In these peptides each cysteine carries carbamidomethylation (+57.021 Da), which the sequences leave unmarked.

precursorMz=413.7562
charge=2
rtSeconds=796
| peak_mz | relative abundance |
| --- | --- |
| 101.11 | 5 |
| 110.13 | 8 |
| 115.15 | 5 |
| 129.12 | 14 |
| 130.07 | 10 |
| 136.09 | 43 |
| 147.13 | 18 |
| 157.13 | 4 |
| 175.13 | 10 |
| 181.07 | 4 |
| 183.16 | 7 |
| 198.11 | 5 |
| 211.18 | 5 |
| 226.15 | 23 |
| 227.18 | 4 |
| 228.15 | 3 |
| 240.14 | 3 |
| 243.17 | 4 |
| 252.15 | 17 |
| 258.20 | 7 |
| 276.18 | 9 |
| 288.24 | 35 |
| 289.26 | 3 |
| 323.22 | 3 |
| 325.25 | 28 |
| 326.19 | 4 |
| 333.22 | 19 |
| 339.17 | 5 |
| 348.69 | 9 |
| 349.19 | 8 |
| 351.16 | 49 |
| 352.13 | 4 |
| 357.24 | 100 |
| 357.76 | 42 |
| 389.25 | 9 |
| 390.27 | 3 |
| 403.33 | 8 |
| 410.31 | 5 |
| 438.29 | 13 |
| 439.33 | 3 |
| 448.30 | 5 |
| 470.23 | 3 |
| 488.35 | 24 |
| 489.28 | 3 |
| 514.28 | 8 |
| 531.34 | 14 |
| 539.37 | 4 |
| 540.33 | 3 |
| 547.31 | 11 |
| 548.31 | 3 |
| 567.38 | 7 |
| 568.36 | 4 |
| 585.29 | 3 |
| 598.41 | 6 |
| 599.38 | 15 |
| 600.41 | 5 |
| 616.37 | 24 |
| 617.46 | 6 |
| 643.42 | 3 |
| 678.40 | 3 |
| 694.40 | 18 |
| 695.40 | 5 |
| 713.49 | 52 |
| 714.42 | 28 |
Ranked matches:
#1 IPQVLEK | 99%
Modified residues: none
Theoretical neutral mass: 825.4960 Da
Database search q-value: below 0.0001
Protein's organism: Nitrosopumilus maritimus
Observed mass: 825.498 Da
Assignments:
129.12: y1-H2O
147.13: y1
183.16: a2
211.18: b2
258.20: y2-H2O
276.18: y2
339.17: b3
357.24: y6++
389.25: y3
390.27: y3 isotope
410.31: a4
438.29: b4
439.33: b4 isotope
470.23: y4-H2O
488.35: y4
489.28: y4 isotope
598.41: y5-H2O
599.38: y5-NH3
600.41: y5-NH3 isotope
616.37: y5
617.46: y5 isotope
713.49: y6
714.42: y6 isotope

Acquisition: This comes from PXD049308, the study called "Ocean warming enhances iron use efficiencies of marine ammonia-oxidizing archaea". Source organism: Nitrosopumilus maritimus SCM1. The sample: strain: SCM1; material: whole cells; medium: trace metal clean medium with 1 mM ammonia. The digestion used trypsin. Mass spectrometer: Orbitrap Fusion. Fragments were measured at unit resolution, so match them within 0.5 m/z.